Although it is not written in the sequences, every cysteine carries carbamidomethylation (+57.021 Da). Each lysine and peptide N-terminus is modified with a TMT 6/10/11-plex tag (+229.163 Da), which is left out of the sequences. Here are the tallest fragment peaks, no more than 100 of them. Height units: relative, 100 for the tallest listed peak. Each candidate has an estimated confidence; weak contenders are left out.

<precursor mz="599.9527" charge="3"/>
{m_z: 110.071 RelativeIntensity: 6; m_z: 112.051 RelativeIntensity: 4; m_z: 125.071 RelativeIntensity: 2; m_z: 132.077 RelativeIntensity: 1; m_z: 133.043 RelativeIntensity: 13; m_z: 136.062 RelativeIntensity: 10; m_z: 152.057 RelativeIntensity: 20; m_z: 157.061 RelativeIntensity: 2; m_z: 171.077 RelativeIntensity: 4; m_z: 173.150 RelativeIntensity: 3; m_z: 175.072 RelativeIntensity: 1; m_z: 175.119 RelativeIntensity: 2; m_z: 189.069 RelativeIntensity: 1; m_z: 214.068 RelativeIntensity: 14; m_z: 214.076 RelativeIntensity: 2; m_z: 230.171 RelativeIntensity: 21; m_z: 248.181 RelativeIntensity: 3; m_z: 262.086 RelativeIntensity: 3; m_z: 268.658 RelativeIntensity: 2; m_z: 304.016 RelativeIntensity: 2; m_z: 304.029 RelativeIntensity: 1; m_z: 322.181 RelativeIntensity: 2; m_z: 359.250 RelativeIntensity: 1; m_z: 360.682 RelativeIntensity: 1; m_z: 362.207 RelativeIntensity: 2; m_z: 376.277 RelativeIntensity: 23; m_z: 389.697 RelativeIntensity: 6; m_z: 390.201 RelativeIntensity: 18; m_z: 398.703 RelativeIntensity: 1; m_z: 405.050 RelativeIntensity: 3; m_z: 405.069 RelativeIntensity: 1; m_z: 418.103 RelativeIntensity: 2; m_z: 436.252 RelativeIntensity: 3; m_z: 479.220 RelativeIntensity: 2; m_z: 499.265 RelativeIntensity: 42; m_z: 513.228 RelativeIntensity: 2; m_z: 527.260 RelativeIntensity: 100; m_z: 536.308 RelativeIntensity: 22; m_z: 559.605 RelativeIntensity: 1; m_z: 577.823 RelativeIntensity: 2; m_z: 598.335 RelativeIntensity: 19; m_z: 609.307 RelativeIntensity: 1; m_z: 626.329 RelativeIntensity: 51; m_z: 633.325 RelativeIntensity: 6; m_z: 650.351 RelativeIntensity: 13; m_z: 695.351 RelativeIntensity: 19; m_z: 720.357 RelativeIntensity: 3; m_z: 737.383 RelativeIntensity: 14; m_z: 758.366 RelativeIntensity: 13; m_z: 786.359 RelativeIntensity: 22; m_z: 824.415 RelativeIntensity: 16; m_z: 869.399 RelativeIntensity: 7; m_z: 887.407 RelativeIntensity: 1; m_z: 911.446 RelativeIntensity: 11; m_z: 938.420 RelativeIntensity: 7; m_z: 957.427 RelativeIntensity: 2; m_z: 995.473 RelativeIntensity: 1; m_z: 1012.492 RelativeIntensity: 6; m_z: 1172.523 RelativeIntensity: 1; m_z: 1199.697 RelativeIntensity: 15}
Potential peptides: {"CHVCTSSSNCK": "99%"}
Modified residues: only the fixed ones
Elemental formula: C65[13C]8H122N20[15N]2O24S3
Monoisotopic mass: 1796.8374 Da
Mass error: -0.6 ppm
Matched intensity: 76%
Cleavages seen: 10 of 10
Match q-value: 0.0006
From protein: Lymphocyte antigen 6D (LY6D, Q14210)
Position in protein: 23-33
Taxon: Homo sapiens
Measured neutral mass: 1796.836 Da
Order not fixed by the main ion series: none
Assigned peaks: Imm-H (110.071), Imm-C(cam) (133.043), int(SS-H2O) (157.061), int(SS) (175.072), intact tag (230.171), int(CT) (262.086), y2^2 (268.658), y1-NH3 (359.250), y4-NH3^2 (360.682), a1 (362.207), y1 (376.277), b1 (390.201), a2 (499.265), b2 (527.260), y2 (536.308), a3 (598.335), b3 (626.329), y3-NH3 (633.325), y3 (650.351), y4-NH3 (720.357), y4 (737.383), a4 (758.366), b4 (786.359), y5 (824.415), b5-H2O (869.399), b5 (887.407), y6 (911.446), y7-NH3 (995.473), y7 (1012.492), y8 (1172.523)

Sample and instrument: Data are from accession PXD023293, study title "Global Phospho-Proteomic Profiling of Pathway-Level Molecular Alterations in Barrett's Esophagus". Species: Homo sapiens. Sample conditions: material: esophageal biopsy; multiplexed: Barrett's esophagus, paired adjacent normal and non-Barrett's control biopsies. Enzyme: trypsin. Mass spectrometer: Q Exactive HF-X. These are deconvoluted peaks, so an ion of higher charge, the precursor included, can appear at its 1+ m/z.